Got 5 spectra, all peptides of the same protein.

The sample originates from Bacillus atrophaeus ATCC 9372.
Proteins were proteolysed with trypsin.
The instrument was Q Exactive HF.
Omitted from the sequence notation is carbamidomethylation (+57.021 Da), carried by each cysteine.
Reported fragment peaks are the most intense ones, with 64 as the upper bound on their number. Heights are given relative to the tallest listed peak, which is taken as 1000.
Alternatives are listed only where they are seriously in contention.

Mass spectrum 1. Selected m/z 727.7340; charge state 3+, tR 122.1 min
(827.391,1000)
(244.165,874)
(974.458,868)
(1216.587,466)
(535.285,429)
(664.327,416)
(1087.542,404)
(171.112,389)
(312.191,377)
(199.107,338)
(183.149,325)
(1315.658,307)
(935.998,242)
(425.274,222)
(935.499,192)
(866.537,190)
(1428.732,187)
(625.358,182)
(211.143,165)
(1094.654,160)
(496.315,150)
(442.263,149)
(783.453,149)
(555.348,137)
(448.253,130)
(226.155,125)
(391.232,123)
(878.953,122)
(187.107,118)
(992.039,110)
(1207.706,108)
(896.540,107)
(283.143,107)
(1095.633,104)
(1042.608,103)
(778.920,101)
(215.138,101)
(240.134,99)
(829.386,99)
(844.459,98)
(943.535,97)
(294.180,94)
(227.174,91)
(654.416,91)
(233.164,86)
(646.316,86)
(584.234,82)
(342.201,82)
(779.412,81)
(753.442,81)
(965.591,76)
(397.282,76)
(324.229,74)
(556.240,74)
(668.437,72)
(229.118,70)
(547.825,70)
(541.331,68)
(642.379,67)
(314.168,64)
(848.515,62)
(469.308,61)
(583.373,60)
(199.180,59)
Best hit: TPILAEKLVELFYESGFPK
Chance of being right: 0.99
Ions assigned: 171.112: a2, 183.149: internal PI-CO, 199.107: b2, 199.180: internal IL-CO, 211.143: internal PI, 226.155: y2-H2O, 227.174: internal IL, 229.118: internal VE, 244.165: y2, 294.180: b3-H2O, 312.191: b3, 314.168: internal LAE, 324.229: internal PIL, 342.201: internal LVE, 391.232: y3, 397.282: a4, 425.274: b4, 442.263: internal LAEK, 448.253: y4, 496.315: b5, 535.285: y5, 547.825: b10^2+, 625.358: b6, 646.316: y6-H2O, 664.327: y6, 753.442: b7, 778.920: y13^2+, 827.391: y7, 848.515: b8-H2O, 866.537: b8, 878.953: y15^2+, 935.499: y16^2+, 935.998: y16^2+ isotope, 965.591: b9, 974.458: y8, 992.039: y17^2+, 1087.542: y9, 1094.654: b10, 1216.587: y10, 1315.658: y11, 1428.732: y12

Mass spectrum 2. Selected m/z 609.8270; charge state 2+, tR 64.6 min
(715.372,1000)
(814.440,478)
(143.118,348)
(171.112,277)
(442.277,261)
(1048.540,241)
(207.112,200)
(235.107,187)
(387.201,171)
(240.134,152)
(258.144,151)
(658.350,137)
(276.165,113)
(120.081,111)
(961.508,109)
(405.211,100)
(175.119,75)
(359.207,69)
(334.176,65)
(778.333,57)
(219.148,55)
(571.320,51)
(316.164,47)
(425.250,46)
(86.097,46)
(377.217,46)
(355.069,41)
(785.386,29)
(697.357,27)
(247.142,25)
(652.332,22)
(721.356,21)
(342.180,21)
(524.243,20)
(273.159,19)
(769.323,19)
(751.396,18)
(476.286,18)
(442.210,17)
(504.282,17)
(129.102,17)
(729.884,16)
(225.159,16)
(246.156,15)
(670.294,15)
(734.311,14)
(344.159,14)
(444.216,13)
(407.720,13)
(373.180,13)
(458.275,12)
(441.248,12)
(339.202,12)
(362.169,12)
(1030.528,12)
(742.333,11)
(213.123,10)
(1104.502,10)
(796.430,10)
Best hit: AVSFVGSEPVAR
Chance of being right: 0.99
Ions assigned: 120.081: imm. F, 143.118: a2, 171.112: b2, 175.119: y1, 207.112: internal SF-CO, 219.148: internal FV-CO, 235.107: internal SF, 240.134: b3-H2O, 246.156: y2, 247.142: internal FV, 258.144: b3, 316.164: internal VSF-H2O, 334.176: internal VSF, 377.217: a4, 387.201: b4-H2O, 405.211: b4, 407.720: y8^2+, 425.250: y4-NH3, 442.277: y4, 476.286: a5, 504.282: b5, 571.320: y5, 658.350: y6, 697.357: y7-H2O, 715.372: y7, 796.430: y8-H2O, 814.440: y8, 961.508: y9, 1030.528: y10-H2O, 1048.540: y10

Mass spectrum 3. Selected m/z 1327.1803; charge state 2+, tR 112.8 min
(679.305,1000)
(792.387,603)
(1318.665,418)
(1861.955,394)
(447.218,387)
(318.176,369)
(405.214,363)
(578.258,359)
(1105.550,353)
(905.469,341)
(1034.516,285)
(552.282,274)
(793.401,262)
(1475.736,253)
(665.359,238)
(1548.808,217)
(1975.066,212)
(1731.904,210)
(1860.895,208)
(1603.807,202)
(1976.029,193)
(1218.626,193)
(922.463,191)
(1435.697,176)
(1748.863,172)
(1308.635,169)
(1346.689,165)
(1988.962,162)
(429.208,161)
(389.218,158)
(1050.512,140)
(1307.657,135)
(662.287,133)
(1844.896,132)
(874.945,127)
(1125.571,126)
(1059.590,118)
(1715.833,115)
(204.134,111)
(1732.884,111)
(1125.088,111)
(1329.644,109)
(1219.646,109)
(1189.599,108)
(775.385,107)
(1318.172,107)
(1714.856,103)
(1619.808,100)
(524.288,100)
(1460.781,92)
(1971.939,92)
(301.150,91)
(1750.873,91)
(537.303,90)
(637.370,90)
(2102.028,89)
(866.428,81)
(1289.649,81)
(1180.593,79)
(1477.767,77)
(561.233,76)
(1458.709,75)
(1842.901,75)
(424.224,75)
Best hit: YLQFLQEQKEQLAEIITMENGK
Chance of being right: 0.99
Ions assigned: 204.134: y2, 301.150: y3-NH3, 318.176: y3, 389.218: internal LQF, 405.214: b3, 429.208: y4-H2O, 447.218: y4, 524.288: a4, 552.282: b4, 561.233: y5-NH3, 578.258: y5, 637.370: a5, 662.287: y6-NH3, 665.359: b5, 679.305: y6, 792.387: y7, 793.401: y14-H2O^2+, 866.428: b14-NH3^2+, 874.945: b14^2+, 905.469: y8, 922.463: b7, 1034.516: y9, 1050.512: b8, 1105.550: y10, 1125.088: y19^2+, 1180.593: y20-NH3^2+, 1218.626: y11, 1289.649: b10-H2O, 1307.657: b10, 1318.172: precursor-H2O^2+, 1318.665: precursor-NH3^2+, 1346.689: y12, 1435.697: b11, 1458.709: y13-NH3, 1475.736: y13, 1548.808: b12, 1603.807: y14, 1714.856: y15-NH3, 1731.904: y15, 1748.863: b14, 1842.901: y16-H2O, 1861.955: b15, 1971.939: y17-NH3, 1975.066: b16, 1988.962: y17

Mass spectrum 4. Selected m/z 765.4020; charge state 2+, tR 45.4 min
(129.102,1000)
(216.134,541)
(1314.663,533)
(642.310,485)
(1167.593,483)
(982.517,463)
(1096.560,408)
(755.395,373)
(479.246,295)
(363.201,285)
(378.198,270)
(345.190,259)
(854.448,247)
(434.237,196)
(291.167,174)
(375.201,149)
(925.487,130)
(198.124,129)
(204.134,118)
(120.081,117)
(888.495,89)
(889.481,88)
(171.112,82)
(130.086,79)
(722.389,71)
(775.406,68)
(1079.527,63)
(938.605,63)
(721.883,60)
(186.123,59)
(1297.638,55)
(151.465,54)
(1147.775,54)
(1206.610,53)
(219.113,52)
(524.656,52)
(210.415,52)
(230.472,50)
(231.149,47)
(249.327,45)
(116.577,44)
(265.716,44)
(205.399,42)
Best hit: SKFANGAVIYTSSGK
Chance of being right: 0.99
Ions assigned: 120.081: imm. F, 129.102: y1-H2O, 130.086: y1-NH3, 171.112: internal AV, 186.123: y2-H2O, 198.124: b2-H2O, 204.134: y2, 216.134: b2, 219.113: internal FA, 291.167: y3, 345.190: b3-H2O, 363.201: b3, 378.198: y4, 434.237: b4, 479.246: y5, 642.310: y6, 721.883: y14^2+, 722.389: y14^2+ isotope, 755.395: y7, 775.406: b8, 854.448: y8, 888.495: b9, 925.487: y9, 982.517: y10, 1079.527: y11-NH3, 1096.560: y11, 1167.593: y12, 1297.638: y13-NH3, 1314.663: y13

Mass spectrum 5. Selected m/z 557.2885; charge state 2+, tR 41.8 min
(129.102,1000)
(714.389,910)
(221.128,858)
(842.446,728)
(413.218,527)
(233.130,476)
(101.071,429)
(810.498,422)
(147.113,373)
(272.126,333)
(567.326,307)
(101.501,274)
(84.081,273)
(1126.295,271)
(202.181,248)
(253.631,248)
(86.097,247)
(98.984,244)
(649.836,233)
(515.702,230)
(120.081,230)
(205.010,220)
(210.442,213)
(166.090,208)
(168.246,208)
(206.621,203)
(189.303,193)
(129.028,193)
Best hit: DGVQFYTRK
Chance of being right: 0.99
Ions assigned: 84.081: imm. K-NH3, 101.071: imm. Q, 120.081: imm. F, 129.102: y1-H2O, 147.113: y1, 272.126: b3, 413.218: y6-NH3^2+, 567.326: y4, 714.389: y5, 842.446: y6

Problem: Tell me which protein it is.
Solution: Malonate-semialdehyde dehydrogenase (iolA, A0ABN3Z6U2).

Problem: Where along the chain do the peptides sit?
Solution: YLQFLQEQKEQLAEIITMENGK (77-98), TPILAEKLVELFYESGFPK (183-201), AVSFVGSEPVAR (225-236), SKFANGAVIYTSSGK (408-422), DGVQFYTRK (468-476).

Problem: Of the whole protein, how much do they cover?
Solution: 16%, that is 77 of 484 residues.